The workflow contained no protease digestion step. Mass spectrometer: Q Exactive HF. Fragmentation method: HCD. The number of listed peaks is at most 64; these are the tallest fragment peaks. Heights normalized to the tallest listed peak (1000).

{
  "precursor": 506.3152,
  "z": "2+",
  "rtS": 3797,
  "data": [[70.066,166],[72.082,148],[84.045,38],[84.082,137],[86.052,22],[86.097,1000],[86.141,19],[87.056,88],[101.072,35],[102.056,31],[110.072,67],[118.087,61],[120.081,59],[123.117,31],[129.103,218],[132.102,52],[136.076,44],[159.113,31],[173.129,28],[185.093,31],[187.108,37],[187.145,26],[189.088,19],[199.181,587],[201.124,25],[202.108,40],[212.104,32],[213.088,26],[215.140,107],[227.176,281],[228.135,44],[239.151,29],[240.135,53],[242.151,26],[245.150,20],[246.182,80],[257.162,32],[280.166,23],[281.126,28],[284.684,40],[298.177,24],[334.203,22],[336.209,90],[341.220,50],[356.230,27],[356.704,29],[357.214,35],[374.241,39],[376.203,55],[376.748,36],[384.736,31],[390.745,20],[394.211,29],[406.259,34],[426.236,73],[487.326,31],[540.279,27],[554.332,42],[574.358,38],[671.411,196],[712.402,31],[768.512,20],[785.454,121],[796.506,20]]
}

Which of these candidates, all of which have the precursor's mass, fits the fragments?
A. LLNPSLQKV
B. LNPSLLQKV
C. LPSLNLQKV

A (LLNPSLQKV).

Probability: 99%
Annotation:
m/z 70.066: immonium P
m/z 72.082: immonium V
m/z 84.045: immonium Q-NH3
m/z 84.082: immonium K-NH3
m/z 86.097: immonium L/I
m/z 87.056: immonium N
m/z 101.072: immonium Q
m/z 118.087: y1
m/z 173.129: internal SL-CO
m/z 185.093: internal PS
m/z 199.181: a2
m/z 201.124: internal SL
m/z 212.104: internal NP
m/z 227.176: b2
m/z 228.135: internal LN
m/z 242.151: internal LQ
m/z 246.182: y2
m/z 257.162: internal QK
m/z 280.166: internal PSL-H2O
m/z 298.177: internal PSL
m/z 336.209: y6++
m/z 341.220: b3
m/z 356.230: y3-H2O
m/z 357.214: y3-NH3
m/z 374.241: y3
m/z 426.236: internal PSLQ
m/z 487.326: y4
m/z 554.332: internal PSLQK
m/z 574.358: y5
m/z 671.411: y6
m/z 785.454: y7